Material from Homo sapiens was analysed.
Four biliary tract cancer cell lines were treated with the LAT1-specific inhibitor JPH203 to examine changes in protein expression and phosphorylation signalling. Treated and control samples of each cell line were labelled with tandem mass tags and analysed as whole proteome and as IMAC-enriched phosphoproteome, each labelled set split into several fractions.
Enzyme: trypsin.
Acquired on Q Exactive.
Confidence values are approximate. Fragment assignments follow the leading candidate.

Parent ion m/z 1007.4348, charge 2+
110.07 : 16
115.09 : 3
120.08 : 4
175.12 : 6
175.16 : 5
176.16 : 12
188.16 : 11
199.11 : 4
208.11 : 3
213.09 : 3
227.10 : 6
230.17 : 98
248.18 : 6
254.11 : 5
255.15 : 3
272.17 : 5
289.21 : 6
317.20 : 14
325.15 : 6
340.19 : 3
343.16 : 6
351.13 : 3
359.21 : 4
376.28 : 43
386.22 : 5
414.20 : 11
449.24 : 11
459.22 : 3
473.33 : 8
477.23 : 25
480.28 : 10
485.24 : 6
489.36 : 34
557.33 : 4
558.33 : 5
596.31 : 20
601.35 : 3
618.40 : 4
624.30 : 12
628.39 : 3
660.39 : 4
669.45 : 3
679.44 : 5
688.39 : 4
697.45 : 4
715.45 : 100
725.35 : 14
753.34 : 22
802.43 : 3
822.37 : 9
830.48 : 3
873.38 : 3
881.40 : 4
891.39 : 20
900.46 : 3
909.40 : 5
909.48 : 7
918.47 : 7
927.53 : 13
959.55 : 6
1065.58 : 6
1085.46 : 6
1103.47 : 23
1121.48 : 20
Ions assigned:
- 376.28: y1 +K[+229.1629]
- 489.36: y2 +L
- 618.40: y3 +E
- 715.45: y4 +P
- 830.48: y5 +D
- 927.53: y6 +P
- 317.20: b1 +[+229.1629]-S
- 477.23: b2 +C[+57.0215]
- 624.30: b3 +F
- 753.34: b4 +E
- 697.45: y4-H2O
- 459.22: b2-H2O
- 822.37: b5-H3PO4
- 289.21: a1
- 449.24: a2
- 596.31: a3
- 725.35: a4
- 199.11: int PE-CO
- 213.09: int PD
- 227.10: int PE
- 340.19: int PEL
- 120.08: immonium F
- 230.17: intact tag
Peptide matches:
#1 [+229.1629]-SC[+57.0215]FES[+79.9663]S[+79.9663]PDPELK[+229.1629] (0.99)
Monoisotopic mass: 2012.8609 Da
Intensity explained: 62%
Source protein: Serine/arginine repetitive matrix protein 2 (SRRM2, Q9UQ35)
Residues: 871-882
Organism: Homo sapiens
Measured neutral mass: 2012.855 Da